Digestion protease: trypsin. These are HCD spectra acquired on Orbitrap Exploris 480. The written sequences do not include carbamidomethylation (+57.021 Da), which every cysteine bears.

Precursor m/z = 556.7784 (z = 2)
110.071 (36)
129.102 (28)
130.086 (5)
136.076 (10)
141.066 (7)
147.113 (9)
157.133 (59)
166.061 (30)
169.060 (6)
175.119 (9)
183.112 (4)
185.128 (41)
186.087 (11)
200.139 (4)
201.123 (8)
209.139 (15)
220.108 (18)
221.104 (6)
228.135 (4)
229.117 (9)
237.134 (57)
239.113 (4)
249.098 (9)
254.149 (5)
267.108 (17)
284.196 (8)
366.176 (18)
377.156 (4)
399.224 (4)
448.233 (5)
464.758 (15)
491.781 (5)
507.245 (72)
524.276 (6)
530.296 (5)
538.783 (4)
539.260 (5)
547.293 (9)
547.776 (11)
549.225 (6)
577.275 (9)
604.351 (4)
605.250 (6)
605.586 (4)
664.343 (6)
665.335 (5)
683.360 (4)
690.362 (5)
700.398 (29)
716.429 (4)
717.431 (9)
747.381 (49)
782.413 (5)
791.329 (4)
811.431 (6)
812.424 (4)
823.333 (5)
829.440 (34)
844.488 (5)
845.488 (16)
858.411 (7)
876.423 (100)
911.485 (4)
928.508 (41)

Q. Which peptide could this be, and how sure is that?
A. {"VHEGIELCR": 0.99}

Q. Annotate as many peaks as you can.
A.
110.071,H immonium
175.119,y1+
209.139,a2+
237.134,b2+
239.113,HE-CO internal
249.098,HE-H2O internal
267.108,HE internal
366.176,b3+
448.233,y3+
507.245,y8++
547.776,precursor-H2O++
577.275,y4+
690.362,y5+
747.381,y6+
858.411,y7-H2O+
876.423,y7+

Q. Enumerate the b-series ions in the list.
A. b2 and b3.

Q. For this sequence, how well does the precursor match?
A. The theoretical value, m/z 556.7795, yields a relative error of -2.0 ppm.

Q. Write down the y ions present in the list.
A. y1, y3, y4, y5, y6, y7 and y8.

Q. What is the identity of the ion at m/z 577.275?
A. Assignment for m/z 577.275: y4+, i.e. the last 4 residues (ELCR), charge 1+.